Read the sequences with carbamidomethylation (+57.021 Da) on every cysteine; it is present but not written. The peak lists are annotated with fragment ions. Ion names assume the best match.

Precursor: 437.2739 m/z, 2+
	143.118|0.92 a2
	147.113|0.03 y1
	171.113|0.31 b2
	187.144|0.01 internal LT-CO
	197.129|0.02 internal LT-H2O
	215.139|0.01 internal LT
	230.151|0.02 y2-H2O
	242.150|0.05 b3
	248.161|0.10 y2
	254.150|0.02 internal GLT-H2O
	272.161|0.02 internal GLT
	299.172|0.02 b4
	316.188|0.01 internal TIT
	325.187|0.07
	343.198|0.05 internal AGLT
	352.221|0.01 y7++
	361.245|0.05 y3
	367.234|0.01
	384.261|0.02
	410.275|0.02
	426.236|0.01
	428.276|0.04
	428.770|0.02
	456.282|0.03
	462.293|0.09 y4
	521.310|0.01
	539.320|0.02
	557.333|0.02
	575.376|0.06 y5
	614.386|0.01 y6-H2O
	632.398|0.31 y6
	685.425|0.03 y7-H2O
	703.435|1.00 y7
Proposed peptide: GIAGLTITK
Certainty: very high
Modifications: none
Bond coverage: 7 of 8
Protein: Uncharacterized protein (FEAC_00890, A0A0D8FYY8)
Residues: 127-135
Neutral mass: 872.533 Da
Order taken from the database: G1-I2

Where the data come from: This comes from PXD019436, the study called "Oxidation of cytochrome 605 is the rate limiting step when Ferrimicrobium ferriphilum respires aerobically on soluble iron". Sample species: Ferrimicrobium acidiphilum DSM 19497. Sample details: strain: DSM 19497; material: cells. Protein digestion was performed with trypsin. These are HCD spectra acquired on Orbitrap Fusion.